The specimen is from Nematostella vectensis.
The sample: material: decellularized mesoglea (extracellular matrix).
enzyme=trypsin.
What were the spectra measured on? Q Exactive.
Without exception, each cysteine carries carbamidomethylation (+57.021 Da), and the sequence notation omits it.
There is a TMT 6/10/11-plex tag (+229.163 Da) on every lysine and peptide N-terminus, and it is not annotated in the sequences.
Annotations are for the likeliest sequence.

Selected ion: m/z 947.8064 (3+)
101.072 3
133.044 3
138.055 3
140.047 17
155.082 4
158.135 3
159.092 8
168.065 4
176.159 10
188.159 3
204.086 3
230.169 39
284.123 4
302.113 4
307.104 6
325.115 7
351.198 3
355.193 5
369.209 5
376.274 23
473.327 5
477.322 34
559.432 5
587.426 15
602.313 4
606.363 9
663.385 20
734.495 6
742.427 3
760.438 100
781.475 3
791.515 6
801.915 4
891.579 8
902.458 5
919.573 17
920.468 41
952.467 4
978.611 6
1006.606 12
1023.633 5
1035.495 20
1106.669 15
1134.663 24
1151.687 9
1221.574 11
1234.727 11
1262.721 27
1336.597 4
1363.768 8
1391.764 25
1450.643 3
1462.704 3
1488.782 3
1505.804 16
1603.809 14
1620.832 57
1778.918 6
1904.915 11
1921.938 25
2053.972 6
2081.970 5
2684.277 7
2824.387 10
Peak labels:
- Q immonium, 101.072
- C(cam) immonium, 133.044
- int PG, 155.082
- W immonium, 159.092
- tag ion, 230.169
- int PGE, 284.123
- int DW, 302.113
- y1, 376.274
- y2, 477.322
- a1, 559.432
- b1, 587.426
- y3, 606.363
- y4, 663.385
- b2, 734.495
- y5-18, 742.427
- y5, 760.438
- b3, 791.515
- b10-18(2+), 801.915
- a4, 891.579
- y6-18, 902.458
- b4, 919.573
- y6, 920.468
- b12-18(2+), 952.467
- a5, 978.611
- b5, 1006.606
- y7, 1035.495
- a6, 1106.669
- b6, 1134.663
- y8, 1221.574
- a7, 1234.727
- b7, 1262.721
- y9, 1336.597
- a8, 1363.768
- b8, 1391.764
- y10, 1450.643
- b9-17, 1488.782
- b9, 1505.804
- b10-17, 1603.809
- b10, 1620.832
- b12-17, 1904.915
- b12, 1921.938
- a13, 2053.972
- b13, 2081.970
Assignment: KFGQSQQENDWDCPGETK
Conf.: 99%
Modifications: only the fixed ones
Formula: C114[13C]12H192N29[15N]3O40S
Monoisotopic mass: 2840.4008 Da
Share of listed intensity explained: 85%
Backbone bonds with an ion: 17 of 17
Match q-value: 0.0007